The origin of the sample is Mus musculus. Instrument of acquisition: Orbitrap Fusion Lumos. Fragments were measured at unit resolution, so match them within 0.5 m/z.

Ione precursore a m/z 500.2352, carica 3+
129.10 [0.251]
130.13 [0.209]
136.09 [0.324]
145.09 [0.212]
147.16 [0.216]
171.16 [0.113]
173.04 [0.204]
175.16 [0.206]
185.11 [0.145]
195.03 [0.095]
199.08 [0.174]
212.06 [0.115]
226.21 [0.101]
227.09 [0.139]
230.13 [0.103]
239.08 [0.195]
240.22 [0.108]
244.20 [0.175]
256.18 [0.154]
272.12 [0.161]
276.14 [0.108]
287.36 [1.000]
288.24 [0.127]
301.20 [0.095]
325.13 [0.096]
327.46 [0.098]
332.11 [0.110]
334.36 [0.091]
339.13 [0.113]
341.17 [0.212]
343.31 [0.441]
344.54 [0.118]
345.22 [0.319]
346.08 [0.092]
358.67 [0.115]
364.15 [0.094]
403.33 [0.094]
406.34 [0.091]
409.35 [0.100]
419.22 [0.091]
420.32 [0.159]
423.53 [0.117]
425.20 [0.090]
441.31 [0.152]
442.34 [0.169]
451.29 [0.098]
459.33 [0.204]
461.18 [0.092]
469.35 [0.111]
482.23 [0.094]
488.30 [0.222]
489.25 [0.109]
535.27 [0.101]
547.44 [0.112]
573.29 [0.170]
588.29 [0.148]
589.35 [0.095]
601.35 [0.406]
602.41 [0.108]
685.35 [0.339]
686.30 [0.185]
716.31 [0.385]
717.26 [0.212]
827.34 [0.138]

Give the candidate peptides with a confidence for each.
VRYS[Phospho]LDPENPTK
P(correct): 98%

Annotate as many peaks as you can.
136.09 (Y immonium), 147.16 (y1), 230.13 (y2-H2O or y4(2+)), 256.18 (b2), 301.20 (b5-H3PO4(2+)), 343.31 (y6(2+)), 345.22 (y3), 358.67 (b6-H3PO4(2+)), 419.22 (b3), 441.31 (y4-H2O), 459.33 (y4), 488.30 (b4-H3PO4), 588.29 (y5), 601.35 (b5-H3PO4), 602.41 (b5-H3PO4+i), 685.35 (y6), 686.30 (y6+i), 716.31 (b6-H3PO4), 717.26 (b6-H3PO4+i)

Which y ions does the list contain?
y1, y3, y4, y5 and y6.

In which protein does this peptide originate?
Large ribosomal subunit protein uL22 (Rpl17, Q9CPR4), residues 2 to 13.

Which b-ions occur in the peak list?
b2 and b3.